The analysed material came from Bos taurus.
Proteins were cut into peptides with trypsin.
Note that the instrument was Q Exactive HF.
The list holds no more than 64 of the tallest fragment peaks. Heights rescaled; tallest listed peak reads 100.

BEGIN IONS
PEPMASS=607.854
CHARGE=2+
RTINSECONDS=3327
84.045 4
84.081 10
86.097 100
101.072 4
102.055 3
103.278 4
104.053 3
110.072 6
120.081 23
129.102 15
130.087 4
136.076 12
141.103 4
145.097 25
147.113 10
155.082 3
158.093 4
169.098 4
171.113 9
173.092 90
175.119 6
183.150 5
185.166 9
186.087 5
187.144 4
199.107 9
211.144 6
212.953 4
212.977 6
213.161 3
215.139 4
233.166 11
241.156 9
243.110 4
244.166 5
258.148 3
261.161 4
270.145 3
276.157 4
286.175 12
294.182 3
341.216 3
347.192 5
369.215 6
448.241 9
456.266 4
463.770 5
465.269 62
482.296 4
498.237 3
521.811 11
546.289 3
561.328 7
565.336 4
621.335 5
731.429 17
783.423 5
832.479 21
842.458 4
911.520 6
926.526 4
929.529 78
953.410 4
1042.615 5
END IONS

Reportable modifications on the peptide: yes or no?
No, none to report.

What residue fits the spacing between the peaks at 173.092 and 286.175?
The gap comes to 113.083. The residue that fits is leucine or isoleucine (L/I), residue mass 113.084.

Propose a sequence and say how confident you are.
#1 TALPTGLLTAEK - secure, 99%

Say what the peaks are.
| m/z | ion |
|---|---|
| 84.045 | imm. E-H2O |
| 84.081 | imm. K-NH3 |
| 86.097 | imm. L/I |
| 102.055 | imm. E |
| 129.102 | y1-H2O |
| 130.087 | y1-NH3 |
| 145.097 | a2 |
| 147.113 | y1 |
| 155.082 | b2-H2O |
| 171.113 | internal GL |
| 173.092 | b2 |
| 183.150 | internal LP-CO |
| 187.144 | internal LT-CO |
| 199.107 | internal PT |
| 211.144 | internal LP |
| 215.139 | internal LT |
| 258.148 | y2-H2O |
| 276.157 | y2 |
| 286.175 | b3 |
| 347.192 | y3 |
| 369.215 | internal LPTG |
| 448.241 | y4 |
| 456.266 | y9-H2O 2+ |
| 465.269 | y9 2+ |
| 482.296 | internal PTGLL |
| 521.811 | y10 2+ |
| 561.328 | y5 |
| 731.429 | y7 |
| 832.479 | y8 |
| 911.520 | y9-H2O |
| 929.529 | y9 |
| 1042.615 | y10 |

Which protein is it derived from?
Coiled-coil domain-containing protein 93 (CCDC93, A0AAA9RRF6), residues 285 to 296.

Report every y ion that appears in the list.
y1, y2, y3, y4, y5, y7, y8, y9 and y10.

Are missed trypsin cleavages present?
No site was missed.